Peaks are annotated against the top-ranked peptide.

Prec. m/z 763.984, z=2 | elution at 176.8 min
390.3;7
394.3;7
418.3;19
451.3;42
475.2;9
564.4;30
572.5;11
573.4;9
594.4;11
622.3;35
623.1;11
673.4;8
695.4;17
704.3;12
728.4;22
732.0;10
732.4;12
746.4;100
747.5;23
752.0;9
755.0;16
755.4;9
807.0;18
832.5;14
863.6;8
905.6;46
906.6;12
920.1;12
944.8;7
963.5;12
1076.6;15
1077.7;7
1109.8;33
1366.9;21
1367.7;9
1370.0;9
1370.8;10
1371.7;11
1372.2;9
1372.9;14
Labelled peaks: [(451.3, "y1 +K[TMTpro]"), (564.4, "y2 +I"), (695.4, "y3 +M"), (905.6, "y5 +PL"), (1109.8, "y7 +GF"), (418.3, "b1 +[TMTpro]-I"), (475.2, "b2 +G"), (622.3, "b3 +F"), (832.5, "b5 +PL"), (963.5, "b6 +M"), (1076.6, "b7 +I"), (390.3, "a1"), (594.4, "a3"), (755.0, "prec-H2O^2"), (906.6, "y5+i"), (1077.7, "b7+i")]
Best hit: [TMTpro]-IGFPLMIK[TMTpro] (high)
Mods: a TMTpro tag on the N-terminus and a TMTpro tag on K8; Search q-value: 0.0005; From protein: Acetyl-CoA carboxylase 2 (ACACB, O00763); Protein positions: 447-454

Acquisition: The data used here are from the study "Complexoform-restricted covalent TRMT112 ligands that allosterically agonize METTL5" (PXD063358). Derived from Homo sapiens. Recorded for this sample: strain: Ramos; material: cells; extract: streptavidin enrichment of probe-labelled proteins (protein-directed ABPP); method: TMT multiplex, MS3, Orbitrap; multiplexed conditions: DMSO or competitors FWG-1A, FWG-1B, FWG-2A, FWG-2B (50 µM, 3 h) followed by alkyne probes FWG-3A, FWG-3B, FWG-4A, FWG-4B (10 µM, 1 h); fraction: 02. Proteins were proteolysed with trypsin. The method of fragmentation was CID. The fragment scans are low resolution (about ±0.5 m/z).